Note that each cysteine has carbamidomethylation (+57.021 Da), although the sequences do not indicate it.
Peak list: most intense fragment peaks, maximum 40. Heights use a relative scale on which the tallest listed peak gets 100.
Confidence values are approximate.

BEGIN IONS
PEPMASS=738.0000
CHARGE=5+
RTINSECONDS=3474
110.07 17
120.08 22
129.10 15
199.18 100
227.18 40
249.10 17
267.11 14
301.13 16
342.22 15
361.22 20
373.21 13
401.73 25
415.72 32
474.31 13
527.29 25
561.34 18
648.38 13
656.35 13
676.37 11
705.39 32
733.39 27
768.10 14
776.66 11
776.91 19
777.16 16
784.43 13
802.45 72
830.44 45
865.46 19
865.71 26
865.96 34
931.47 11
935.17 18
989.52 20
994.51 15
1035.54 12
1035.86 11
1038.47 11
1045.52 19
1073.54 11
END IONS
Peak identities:
110.07 → immonium H
120.08 → immonium F
129.10 → y1-18
199.18 → a2
227.18 → b2
373.21 → y3
527.29 → y5
Peptide matches:
  LIILEHYSQASEWAAKYIRN[Deamidated]RIIQFNPGPEK: 0.20
  LIILEHYSQASEWAAKYIRNRIIQFN[Deamidated]PGPEK: 0.15
  LIILEHYSQASEWAAKYIRNRIIQ[Deamidated]FNPGPEK: 0.10
  LIILEHYSQ[Deamidated]ASEWAAKYIRNRIIQFNPGPEK: 0.10

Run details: Derived from Homo sapiens. Digested with trypsin. The fragmentation method was HCD.